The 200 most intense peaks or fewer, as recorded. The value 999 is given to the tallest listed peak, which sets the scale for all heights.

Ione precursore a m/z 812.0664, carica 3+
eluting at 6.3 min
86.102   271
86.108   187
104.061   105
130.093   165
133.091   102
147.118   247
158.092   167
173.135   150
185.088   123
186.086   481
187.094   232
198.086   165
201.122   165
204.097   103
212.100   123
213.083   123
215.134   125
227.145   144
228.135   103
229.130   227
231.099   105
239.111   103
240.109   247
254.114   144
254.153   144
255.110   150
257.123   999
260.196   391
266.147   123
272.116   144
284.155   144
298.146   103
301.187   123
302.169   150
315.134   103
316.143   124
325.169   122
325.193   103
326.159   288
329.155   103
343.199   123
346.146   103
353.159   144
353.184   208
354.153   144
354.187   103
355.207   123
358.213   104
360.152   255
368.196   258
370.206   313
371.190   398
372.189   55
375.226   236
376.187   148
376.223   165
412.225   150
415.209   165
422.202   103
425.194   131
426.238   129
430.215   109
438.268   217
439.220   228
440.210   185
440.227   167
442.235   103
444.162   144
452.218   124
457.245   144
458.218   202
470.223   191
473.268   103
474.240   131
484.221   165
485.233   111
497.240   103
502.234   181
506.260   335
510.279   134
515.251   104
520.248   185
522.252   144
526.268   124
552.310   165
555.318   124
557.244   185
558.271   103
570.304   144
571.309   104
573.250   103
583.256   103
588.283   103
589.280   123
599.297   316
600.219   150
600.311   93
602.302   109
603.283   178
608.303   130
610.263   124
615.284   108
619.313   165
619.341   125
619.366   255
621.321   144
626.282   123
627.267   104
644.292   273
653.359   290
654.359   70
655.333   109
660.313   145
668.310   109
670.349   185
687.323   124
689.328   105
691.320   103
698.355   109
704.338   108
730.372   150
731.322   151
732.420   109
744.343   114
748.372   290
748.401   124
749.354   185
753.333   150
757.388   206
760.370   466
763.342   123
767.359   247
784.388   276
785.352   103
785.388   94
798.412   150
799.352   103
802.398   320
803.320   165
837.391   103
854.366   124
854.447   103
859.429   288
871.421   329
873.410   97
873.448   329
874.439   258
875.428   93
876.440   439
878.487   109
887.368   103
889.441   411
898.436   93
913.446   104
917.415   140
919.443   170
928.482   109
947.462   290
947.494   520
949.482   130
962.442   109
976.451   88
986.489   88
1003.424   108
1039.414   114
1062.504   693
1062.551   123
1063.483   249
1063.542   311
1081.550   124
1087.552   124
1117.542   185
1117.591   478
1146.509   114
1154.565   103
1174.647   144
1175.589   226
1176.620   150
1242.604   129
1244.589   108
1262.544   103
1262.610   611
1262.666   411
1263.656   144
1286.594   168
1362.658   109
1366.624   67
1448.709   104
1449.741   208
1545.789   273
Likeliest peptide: NAALSLTMSPSVSLDAQELMDIK, probability 0.99
Mods: none | Calculated monoisotopic mass: 2433.2131 Da | Error: -14.7 ppm | Backbone bonds with an ion: 17 of 22 | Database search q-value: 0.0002 | Organism: Helicobacter pylori | Precursor neutral mass: 2433.177 Da | Order taken from the database: N1-A2, L6-M8, S11-V12, I22-K23
Peak assignments: 260.196 -> y2 | 375.226 -> y3 | 506.260 -> y4 | 619.341 -> y5 | 748.372 -> y6 | 876.440 -> y7 | 947.494 -> y8 | 474.240 -> y8^2 | 1062.504 -> y9 | 1175.589 -> y10 | 1262.610 -> y11 | 1448.709 -> y13 | 1545.789 -> y14 | 186.086 -> b2 | 257.123 -> b3 | 370.206 -> b4 | 457.245 -> b5 | 802.398 -> b8 | 889.441 -> b9 | 986.489 -> b10 | 730.372 -> y6-H2O | 859.429 -> y7-NH3 | 430.215 -> y7-NH3^2 | 1244.589 -> y11-H2O | 873.410 -> y16-H2O^2 | 239.111 -> b3-H2O | 353.184 -> b4-NH3 | 439.220 -> b5-H2O | 440.210 -> b5-NH3 | 552.310 -> b6-H2O | 653.359 -> b7-H2O | 784.388 -> b8-H2O | 871.421 -> b9-H2O | 1154.565 -> b12-H2O | 1242.604 -> b13-NH3 | 158.092 -> a2 | 229.130 -> a3 | 302.169 -> SLT internal | 371.190 -> QEL internal | 599.297 -> PSVSLD internal | 354.187 -> b4-NH3 13C | 654.359 -> b7-H2O 13C | 785.388 -> b8-H2O 13C

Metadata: Recorded for this sample: organism: Helicobacter pylori. Digest: trypsin.